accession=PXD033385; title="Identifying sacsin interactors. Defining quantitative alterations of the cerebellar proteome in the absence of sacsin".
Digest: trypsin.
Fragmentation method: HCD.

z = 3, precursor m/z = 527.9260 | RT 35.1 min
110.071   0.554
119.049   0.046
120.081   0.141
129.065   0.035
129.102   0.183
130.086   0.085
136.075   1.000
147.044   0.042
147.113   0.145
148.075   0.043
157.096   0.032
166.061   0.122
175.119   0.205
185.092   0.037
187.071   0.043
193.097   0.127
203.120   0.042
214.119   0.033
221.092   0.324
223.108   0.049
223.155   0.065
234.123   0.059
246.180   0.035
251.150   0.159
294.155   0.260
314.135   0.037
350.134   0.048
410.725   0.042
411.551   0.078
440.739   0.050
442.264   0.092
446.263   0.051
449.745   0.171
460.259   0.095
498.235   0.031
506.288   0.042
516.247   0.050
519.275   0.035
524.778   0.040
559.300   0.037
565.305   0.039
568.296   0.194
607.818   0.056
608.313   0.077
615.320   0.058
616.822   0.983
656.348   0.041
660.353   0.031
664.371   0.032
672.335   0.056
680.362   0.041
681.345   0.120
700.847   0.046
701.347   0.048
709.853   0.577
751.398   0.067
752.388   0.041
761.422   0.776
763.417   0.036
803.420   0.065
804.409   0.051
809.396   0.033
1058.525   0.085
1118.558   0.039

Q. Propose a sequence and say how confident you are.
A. YGEPSEVFINRDR
Probability correct: 99%
Next best: none

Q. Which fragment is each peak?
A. y1 at 175.119, y6^2+ at 410.725, y7^2+ at 460.259, y8^2+ at 524.778, y9^2+ at 568.296, y10^2+ at 616.822, y10^3+ at 411.551, y11^2+ at 681.345, y12^2+ at 709.853, b2 at 221.092, b3 at 350.134, y5-17 at 656.348, y6-17 at 803.420, y9-17 at 1118.558, y10-18^2+ at 607.818, y10-17^2+ at 608.313, y11-18^2+ at 672.335, y12-18^2+ at 700.847, y12-17^2+ at 701.347, a2 at 193.097, internal PS-28 at 157.096, internal PS at 185.092, internal GE at 187.071, internal EPS at 314.135, Imm-F at 120.081, Imm-Y at 136.075